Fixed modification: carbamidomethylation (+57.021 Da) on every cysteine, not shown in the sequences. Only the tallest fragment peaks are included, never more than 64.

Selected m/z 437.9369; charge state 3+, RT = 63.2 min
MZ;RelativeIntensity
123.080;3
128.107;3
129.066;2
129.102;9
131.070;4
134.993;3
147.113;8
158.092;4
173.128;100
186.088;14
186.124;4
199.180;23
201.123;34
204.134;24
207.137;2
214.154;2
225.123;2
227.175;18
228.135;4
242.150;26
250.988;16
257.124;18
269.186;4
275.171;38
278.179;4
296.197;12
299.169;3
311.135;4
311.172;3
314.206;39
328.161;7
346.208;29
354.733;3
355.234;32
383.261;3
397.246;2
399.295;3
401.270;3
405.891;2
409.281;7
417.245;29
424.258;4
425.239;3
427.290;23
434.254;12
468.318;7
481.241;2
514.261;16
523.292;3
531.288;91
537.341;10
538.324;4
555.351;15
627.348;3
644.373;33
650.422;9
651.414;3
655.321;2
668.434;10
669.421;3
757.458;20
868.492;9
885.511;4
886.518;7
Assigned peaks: y1 147.113, y2 204.134, y3 275.171, y4 346.208, y5 417.245, y6 531.288, y7 644.373, y8 757.458, y9 885.511, b2 201.123, b3 314.206, b4 427.290, b5 555.351, b6 668.434, y1-H2O 129.102, y2-H2O 186.124, y6-NH3 514.261, y7-NH3 627.348, y9-NH3 868.492, b3-H2O 296.197, b4-H2O 409.281, b5-H2O 537.341, b5-NH3 538.324, b6-H2O 650.422, b6-NH3 651.414, a2 173.128, a4 399.295, AG internal 129.066, NA-CO internal 158.092, NA internal 186.088, II-CO internal 199.180, LQ-CO internal 214.154, II internal 227.175, LN internal 228.135, LQ internal 242.150, NAA internal 257.124, LNA internal 299.169, NAAA internal 328.161, ILQ internal 355.234, IILQ internal 468.318
Peptide call: SIILQLLNAAAGK
Conf.: very high
Mods: none
Share of listed intensity explained: 89%
Source protein: Mitogen-activated protein kinase kinase kinase 4 (MAP3K4, Q9Y6R4)
Species: Homo sapiens

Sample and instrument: The sample is from Homo sapiens. Proteins were digested with trypsin. Fragmented by HCD.